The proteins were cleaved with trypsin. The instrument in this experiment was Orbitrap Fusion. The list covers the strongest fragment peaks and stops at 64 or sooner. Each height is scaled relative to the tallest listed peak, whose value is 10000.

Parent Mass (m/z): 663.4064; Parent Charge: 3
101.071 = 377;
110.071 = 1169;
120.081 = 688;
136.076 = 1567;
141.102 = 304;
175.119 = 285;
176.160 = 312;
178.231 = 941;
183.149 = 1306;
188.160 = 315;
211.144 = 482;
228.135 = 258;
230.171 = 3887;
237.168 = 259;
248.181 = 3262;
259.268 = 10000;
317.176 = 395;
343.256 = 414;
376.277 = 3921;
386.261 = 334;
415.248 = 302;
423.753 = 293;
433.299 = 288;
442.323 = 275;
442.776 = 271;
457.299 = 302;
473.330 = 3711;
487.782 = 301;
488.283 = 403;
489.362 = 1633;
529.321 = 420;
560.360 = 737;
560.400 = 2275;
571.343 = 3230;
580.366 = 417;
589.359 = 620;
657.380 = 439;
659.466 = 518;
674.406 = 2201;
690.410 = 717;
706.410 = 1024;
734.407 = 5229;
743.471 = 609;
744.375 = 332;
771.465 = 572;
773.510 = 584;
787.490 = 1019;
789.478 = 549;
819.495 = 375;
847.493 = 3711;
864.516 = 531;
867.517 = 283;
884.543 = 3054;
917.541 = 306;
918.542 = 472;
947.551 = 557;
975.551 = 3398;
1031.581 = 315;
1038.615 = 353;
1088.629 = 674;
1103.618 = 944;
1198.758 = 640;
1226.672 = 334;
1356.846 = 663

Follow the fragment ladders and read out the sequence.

Converting the precursor at m/z 663.4064 (3+) to neutral mass gives 1987.197 Da.

The y series goes from the C-terminus, and its starting value is water plus a proton (19.018):
y1 376.277: +357.259 = K(+229.16)
y2 489.362: +113.085 = L/I
y3 560.400: +71.038 = A
y4 659.466: +99.066 = V
y5 773.510: +114.044 = N
Interval from the last y ion to the full peptide (MH+): 1214.69 = an open gap

b ions in order from the N-terminus, measured from a proton (1.007):
b1 343.256: +342.249 = L/I with the terminal +229.16
b2 442.323: +99.067 = V
b3 589.359: +147.036 = M(+15.99)
b4 690.410: +101.051 = T
b5 789.478: +99.068 = V
b 917.541: +128.063 = a gap that could be Q, or A + G
b 1031.581: +114.040 = tentatively N, or G + G

Joining the ladders at b 1031.581 and y 773.510: 184.12 = a gap that could be A + L/I

That gives (tmt)-LVM(ox)TV(128.063 Da)(114.040 Da)(184.12 Da)NVALK(tmt); these steps do not settle the rest. Mass does not tell L from I, so L stands for either.

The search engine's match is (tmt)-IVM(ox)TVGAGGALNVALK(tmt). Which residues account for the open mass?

128.063 Da is GA, whose residues add up to 128.059.
114.040 Da is GG, whose residues add up to 114.043.
184.12 Da is AL, whose residues add up to 184.121.
Total: 1987.191 Da calculated, 1987.197 Da from the precursor.

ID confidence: confident
Ion assignments:
* 376.277 = y1+
* 489.362 = y2+
* 560.400 = y3+
* 659.466 = y4+
* 773.510 = y5+
* 343.256 = b1+
* 442.323 = b2+
* 589.359 = b3+
* 690.410 = b4+
* 789.478 = b5+
* 917.541 = b7+
* 1031.581 = b9+
* 771.465 = b5-H2O+
* 1038.615 = b10-CH4SO+
* 228.135 = internal VGA
* 230.171 = intact tag